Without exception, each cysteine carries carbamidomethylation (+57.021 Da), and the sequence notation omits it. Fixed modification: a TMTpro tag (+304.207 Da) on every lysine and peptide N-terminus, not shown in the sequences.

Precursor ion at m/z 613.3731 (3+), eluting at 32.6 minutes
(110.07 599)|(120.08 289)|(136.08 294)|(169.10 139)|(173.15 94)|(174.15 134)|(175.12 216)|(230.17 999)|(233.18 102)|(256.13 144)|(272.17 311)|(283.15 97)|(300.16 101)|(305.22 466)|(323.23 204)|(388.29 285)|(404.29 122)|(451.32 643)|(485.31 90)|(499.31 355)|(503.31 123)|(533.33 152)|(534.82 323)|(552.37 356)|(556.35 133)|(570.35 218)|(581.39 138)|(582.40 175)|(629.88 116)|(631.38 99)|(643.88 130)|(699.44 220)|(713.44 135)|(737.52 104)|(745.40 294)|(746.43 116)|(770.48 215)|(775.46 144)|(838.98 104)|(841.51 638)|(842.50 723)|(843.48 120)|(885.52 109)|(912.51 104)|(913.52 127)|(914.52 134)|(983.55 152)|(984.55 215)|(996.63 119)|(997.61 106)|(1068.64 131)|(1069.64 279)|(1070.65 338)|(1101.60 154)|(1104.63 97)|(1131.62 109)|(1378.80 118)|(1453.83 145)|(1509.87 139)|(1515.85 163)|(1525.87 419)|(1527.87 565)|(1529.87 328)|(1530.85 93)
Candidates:
- KMEAAFTK (confidence 99%)
Chemical formula: C65[13C]21H143N13[15N]6O21S | Calculated mass: 1837.0953 Da | Precursor error: +1.2 ppm | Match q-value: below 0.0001 | Protein match: Calmodulin-regulated spectrin-associated protein 2 (Camsap2, Q8C1B1) | Protein positions: 755-762 | Taxon: Mus musculus
What each peak is:
451.32  y_1
841.51  y_5
305.22  cleaved tag
552.37  y_2
499.31  b_3++
534.82  b_4++
120.08  F immonium
699.44  y_3
570.35  b_5++
770.48  y_4
1101.60  y_7
1068.64  b_4
643.88  b_6++
997.61  b_3
737.52  b_1

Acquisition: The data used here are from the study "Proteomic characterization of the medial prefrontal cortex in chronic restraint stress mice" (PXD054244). Sample origin: Mus musculus. The sample: material: medial prefrontal cortex. Protease: trypsin. MS used: Orbitrap Fusion Lumos.